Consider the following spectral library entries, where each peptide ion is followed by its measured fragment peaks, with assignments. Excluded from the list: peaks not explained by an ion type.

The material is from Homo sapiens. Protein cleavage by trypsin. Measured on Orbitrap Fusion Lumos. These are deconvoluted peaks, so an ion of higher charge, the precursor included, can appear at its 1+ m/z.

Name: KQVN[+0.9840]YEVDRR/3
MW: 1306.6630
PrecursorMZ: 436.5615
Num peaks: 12
136.076 6 imm Y
166.114 20 y2++
175.119 18 y1
239.150 5 b2-H2O
240.134 11 b2-NH3
331.219 11 y2
837.419 100 y6
952.449 75 y7
1051.517 72 y8
1162.546 42 y9-NH3
1179.575 82 y9
1307.667 56 parent
Conf.: almost certain

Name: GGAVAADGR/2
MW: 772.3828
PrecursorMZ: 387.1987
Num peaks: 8
158.092 11 a3
175.119 36 y1
186.087 25 b3
232.140 37 y2
347.167 5 y3
418.203 23 y4
489.241 100 y5
588.310 16 y6
Conf.: highly likely
Close rivals: ANVAEGGR (less likely)

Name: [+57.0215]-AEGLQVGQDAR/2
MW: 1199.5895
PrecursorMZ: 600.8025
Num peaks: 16
175.119 4 y1
230.113 30 a2
246.155 13 y2
258.108 24 b2
315.130 34 b3
400.219 7 a4
428.213 8 b4
546.263 49 y5
556.271 10 b5
645.331 48 y6
655.340 2 b6
756.362 2 y7-NH3
773.389 49 y7
886.477 8 y8
943.494 100 y9
1072.540 6 y10
Conf.: highly likely